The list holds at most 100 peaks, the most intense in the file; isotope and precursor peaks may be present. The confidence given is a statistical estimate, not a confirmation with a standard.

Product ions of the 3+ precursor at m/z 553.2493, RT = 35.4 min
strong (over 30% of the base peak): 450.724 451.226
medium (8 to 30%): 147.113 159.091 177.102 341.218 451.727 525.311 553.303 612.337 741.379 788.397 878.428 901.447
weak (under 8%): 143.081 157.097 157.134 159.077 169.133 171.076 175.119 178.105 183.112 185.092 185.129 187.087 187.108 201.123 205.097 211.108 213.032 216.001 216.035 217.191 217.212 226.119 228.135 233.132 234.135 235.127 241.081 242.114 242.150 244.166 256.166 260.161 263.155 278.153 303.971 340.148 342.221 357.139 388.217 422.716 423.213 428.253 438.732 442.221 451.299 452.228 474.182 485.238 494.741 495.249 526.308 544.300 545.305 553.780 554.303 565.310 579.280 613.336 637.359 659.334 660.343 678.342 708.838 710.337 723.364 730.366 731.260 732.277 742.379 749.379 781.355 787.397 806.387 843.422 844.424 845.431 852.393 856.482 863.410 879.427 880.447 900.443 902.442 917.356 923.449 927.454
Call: DKDDQEWESPSPPK (confidence 99%)
Mass error: -0.4 ppm | Intensity explained: 19% | Bonds covered: 9 of 13 | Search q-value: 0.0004 | Species: Bos taurus | Order not shown by the fragments: D1-D4, Q5-E6
Identified fragments: 147.113 (y1), 159.091 (immonium W), 171.076 (b3-18^2+), 226.119 (b2-18), 244.166 (y2), 263.155 (y5^2+), 341.218 (y3), 342.221 (y3 13C), 357.139 (b6-18^2+), 428.253 (y4), 474.182 (b4), 525.311 (y5), 612.337 (y6), 613.336 (y6 13C), 723.364 (y7-18), 741.379 (y7), 742.379 (y7 13C), 917.356 (b7), 927.454 (y8)

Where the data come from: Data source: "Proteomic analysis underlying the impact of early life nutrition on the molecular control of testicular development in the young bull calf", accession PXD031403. Species: Bos taurus. Recorded for this sample: material: testes parenchyma. Peptides were produced with trypsin as the protease. Mass spectrometer: Q Exactive. Fragmentation method: HCD.